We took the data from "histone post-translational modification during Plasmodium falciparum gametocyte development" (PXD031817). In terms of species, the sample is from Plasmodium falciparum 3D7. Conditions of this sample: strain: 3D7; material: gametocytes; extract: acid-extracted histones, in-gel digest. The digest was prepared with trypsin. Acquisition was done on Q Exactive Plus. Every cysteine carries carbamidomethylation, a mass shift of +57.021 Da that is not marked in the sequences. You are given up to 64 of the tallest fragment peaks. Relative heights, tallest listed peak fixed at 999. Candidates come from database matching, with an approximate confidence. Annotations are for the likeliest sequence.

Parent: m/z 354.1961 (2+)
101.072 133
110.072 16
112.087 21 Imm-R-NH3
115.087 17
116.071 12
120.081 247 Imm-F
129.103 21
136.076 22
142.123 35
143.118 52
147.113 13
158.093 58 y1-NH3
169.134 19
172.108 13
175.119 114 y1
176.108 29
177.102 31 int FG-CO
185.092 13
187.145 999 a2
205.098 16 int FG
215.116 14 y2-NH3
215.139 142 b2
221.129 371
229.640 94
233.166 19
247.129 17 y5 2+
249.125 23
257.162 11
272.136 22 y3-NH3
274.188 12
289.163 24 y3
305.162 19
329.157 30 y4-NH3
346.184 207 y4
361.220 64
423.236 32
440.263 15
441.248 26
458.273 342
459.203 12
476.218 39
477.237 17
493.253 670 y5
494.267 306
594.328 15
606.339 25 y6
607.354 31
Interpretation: TLFGGGR
P(correct): 99%
Modifications: none
Intensity explained: 59%
Bonds covered: 5 of 6
Organism: Plasmodium falciparum